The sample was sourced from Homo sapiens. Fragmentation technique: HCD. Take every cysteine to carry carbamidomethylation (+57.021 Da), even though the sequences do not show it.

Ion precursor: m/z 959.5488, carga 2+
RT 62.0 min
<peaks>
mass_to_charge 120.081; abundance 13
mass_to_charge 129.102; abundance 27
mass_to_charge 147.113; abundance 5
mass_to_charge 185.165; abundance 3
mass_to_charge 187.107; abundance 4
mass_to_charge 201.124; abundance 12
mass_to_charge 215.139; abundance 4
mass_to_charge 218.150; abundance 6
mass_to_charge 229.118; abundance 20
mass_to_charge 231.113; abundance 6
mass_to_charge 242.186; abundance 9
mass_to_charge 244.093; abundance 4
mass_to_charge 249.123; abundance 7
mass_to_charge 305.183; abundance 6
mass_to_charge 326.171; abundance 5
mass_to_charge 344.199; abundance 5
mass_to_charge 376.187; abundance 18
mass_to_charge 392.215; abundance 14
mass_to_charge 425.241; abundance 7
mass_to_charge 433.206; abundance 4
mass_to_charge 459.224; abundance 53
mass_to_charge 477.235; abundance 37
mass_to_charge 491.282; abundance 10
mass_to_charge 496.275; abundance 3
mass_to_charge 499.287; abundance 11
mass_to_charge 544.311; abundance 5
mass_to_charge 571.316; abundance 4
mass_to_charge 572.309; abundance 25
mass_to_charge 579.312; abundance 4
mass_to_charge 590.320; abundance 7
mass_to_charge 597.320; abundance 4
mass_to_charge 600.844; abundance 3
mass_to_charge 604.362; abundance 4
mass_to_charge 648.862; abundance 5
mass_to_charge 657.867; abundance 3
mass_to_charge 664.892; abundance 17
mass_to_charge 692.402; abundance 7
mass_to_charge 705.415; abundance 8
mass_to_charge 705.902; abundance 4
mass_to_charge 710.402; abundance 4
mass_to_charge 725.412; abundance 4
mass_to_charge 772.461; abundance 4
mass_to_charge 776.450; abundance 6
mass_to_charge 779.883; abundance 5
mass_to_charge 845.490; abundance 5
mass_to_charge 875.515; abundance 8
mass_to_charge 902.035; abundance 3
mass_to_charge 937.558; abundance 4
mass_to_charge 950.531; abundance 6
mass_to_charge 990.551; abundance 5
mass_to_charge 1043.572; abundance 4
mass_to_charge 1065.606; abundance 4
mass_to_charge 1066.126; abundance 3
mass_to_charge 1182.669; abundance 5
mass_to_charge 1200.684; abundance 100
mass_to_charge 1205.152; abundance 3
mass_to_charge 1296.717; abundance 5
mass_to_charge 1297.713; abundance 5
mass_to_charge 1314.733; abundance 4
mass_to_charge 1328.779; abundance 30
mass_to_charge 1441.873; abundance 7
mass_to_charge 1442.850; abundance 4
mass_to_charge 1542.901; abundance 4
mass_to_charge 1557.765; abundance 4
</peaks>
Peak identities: y1 +K at 147.113 | y2 +A at 218.150 | y3 +S at 305.183 | y4 +S at 392.215 | y5 +V at 491.282 | y6 +I at 604.362 | y7 +T at 705.415 | y8 +A at 776.450 | y9 +V at 875.515 | y10 +D at 990.551 | y12 +PL at 1200.684 | y12²⁺ at 600.844 | y13 +K at 1328.779 | y13²⁺ at 664.892 | y14 +I at 1441.873 | y15 +T at 1542.901 | y16²⁺ +F at 845.490 | y17²⁺ +L at 902.035 | b2 +DL at 229.118 | b3 +F at 376.187 | b4 +T at 477.235 | b5 +I at 590.320 | b9 at 1043.572 | b12 +VAT at 1314.733 | b12²⁺ at 657.867 | y1-H2O at 129.102 | y12-H2O at 1182.669 | b4-H2O at 459.224 | b5-H2O at 572.309 | b12-H2O at 1296.717 | b12-NH3 at 1297.713 | b12-H2O²⁺ at 648.862 | b13-NH3²⁺ at 705.902 | a2 at 201.124 | prec-H2O²⁺ at 950.531 | internal VS at 187.107 | internal TI at 215.139 | internal FT-H2O at 231.113 | internal IK at 242.186 | internal FT at 249.123 | internal PLD at 326.171 | internal PLDV at 425.241 | internal PLDVA at 496.275 | imm. F at 120.081
Proposed peptides: {"DLFTIKPLDVATIVSSAK": 0.99}
Modified residues: none
Chemical formula: C88H148N20O27
Precursor error: +0.4 ppm
Matched intensity: 86%
Backbone bonds with an ion: 16 of 17
Observed mass: 1917.083 Da